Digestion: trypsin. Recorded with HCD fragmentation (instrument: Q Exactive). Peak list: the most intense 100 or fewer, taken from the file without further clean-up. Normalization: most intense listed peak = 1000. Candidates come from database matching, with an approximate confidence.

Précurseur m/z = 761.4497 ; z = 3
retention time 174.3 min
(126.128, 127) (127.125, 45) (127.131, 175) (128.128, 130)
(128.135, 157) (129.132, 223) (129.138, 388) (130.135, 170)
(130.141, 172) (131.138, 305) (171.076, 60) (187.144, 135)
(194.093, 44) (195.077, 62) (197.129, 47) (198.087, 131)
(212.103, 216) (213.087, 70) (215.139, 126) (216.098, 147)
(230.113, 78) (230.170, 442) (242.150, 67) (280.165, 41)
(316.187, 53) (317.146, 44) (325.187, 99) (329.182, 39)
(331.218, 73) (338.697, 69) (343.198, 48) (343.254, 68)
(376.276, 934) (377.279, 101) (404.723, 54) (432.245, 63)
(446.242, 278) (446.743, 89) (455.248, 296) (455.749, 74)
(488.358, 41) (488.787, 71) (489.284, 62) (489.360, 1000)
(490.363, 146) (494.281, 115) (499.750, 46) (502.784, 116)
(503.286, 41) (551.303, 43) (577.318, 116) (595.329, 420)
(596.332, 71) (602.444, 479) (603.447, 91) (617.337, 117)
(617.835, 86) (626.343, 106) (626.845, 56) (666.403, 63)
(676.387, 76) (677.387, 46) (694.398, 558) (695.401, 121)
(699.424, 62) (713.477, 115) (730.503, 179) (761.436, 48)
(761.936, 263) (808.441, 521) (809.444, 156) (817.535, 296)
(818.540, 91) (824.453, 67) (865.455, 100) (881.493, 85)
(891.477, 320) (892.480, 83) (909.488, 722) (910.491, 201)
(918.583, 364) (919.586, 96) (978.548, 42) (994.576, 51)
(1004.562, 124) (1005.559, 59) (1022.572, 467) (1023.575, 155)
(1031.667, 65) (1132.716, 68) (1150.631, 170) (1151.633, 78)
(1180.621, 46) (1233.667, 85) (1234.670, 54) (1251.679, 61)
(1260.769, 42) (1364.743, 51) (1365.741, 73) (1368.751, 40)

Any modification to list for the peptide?
Yes. To be listed: a TMT 6/10/11-plex tag on the N-terminus and a TMT 6/10/11-plex tag on K16.

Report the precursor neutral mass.
It is 2281.327 Da, since (m/z − 1.00728) × 3 gives that value.

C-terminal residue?
Lysine, i.e. K.

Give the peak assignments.
reporter ion (126.128) | reporter ion (127.125) | reporter ion (127.131) | reporter ion (128.128) | reporter ion (128.135) | reporter ion (129.132) | reporter ion (129.138) | reporter ion (130.135) | reporter ion (130.141) | reporter ion (131.138) | internal-TL-CO (187.144) | internal-TL-H2O (197.129) | internal-NT-H2O (198.087) | internal-QT-H2O (212.103) | internal-TL (215.139) | internal-NT (216.098) | internal-QT (230.113) | tag ion (230.170) | internal-LQ (242.150) | internal-TLT (316.187) | internal-TSQ (317.146) | internal-TLQ-H2O (325.187) | internal-NTL (329.182) | b1 (331.218) | internal-TLQ (343.198) | y1 (376.276) | y1 13C (377.279) | y2 (489.360) | y2 13C (490.363) | b2 (494.281) | b3-H2O (577.318) | b3 (595.329) | b3 13C (596.332) | y3 (602.444) | y3 13C (603.447) | a4 (666.403) | b4-H2O (676.387) | b4-H2O 13C (677.387) | b4 (694.398) | b4 13C (695.401) | y4-NH3 (713.477) | y4 (730.503) | b5 (808.441) | b5 13C (809.444) | y5 (817.535) | y5 13C (818.540) | a6 (881.493) | b6-H2O (891.477) | b6-H2O 13C (892.480) | b6 (909.488) | b6 13C (910.491) | y6 (918.583) | y6 13C (919.586) | a7 (994.576) | b7-H2O (1004.562) | b7-H2O 13C (1005.559) | b7 (1022.572) | b7 13C (1023.575) | y7 (1031.667) | y8 (1132.716) | b8 (1150.631) | b8 13C (1151.633) | b9-H2O (1233.667) | b9-H2O 13C (1234.670) | b9 (1251.679) | y9 (1260.769)

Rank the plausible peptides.
- [TMT6plex]-TYTVNTLQTLTSQLLK[TMT6plex] (confidence 0.99)

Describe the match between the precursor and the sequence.
Taking 761.4506 as the calculated m/z, the error equals -1.1 ppm.